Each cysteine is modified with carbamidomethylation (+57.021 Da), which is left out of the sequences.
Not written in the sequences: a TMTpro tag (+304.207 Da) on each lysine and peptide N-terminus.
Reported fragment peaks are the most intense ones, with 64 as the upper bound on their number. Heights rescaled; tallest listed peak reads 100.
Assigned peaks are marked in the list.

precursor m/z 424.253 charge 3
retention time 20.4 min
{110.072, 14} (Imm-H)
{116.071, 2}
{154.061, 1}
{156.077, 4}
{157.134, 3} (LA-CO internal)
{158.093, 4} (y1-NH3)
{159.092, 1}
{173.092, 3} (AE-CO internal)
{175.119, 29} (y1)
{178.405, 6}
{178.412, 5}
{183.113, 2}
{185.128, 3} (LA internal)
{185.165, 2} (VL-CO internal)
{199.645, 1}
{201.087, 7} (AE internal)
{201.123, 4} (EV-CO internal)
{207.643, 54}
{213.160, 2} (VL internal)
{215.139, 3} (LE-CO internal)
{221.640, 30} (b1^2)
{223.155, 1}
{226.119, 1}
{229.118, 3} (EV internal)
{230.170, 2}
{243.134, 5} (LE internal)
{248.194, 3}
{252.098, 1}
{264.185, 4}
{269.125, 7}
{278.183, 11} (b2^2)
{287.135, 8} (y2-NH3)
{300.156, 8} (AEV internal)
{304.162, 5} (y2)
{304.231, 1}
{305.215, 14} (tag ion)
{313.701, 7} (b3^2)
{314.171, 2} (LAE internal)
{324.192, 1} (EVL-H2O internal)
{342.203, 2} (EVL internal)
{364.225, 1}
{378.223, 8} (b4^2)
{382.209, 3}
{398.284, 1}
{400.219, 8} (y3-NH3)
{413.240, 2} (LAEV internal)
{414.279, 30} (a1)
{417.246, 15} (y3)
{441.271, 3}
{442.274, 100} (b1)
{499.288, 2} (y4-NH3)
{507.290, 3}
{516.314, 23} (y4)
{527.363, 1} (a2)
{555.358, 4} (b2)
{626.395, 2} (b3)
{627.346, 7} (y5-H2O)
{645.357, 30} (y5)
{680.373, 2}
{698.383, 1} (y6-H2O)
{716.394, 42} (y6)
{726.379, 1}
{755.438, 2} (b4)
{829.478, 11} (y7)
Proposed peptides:
- HLAEVLER - almost certain
Modifications: only the fixed ones | Calculated mass: 1269.7366 Da | Protein's organism: Homo sapiens | Observed mass: 1269.737 Da

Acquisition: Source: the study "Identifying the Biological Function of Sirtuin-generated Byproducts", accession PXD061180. This one is from Homo sapiens. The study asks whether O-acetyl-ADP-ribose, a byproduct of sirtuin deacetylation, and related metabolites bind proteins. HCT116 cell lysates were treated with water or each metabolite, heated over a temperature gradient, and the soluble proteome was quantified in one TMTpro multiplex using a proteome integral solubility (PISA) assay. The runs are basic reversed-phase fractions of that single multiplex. Sample conditions: strain: HCT116; material: cell lysate; extract: soluble fraction after 48-58 °C heat gradient; multiplexed treatments: water control, O-acetyl-ADP-ribose, ADP-ribose, nicotinamide, NAD, AMP (1 mM each). Protease for the digest: trypsin. Data were collected with HCD fragmentation on Orbitrap Fusion Lumos.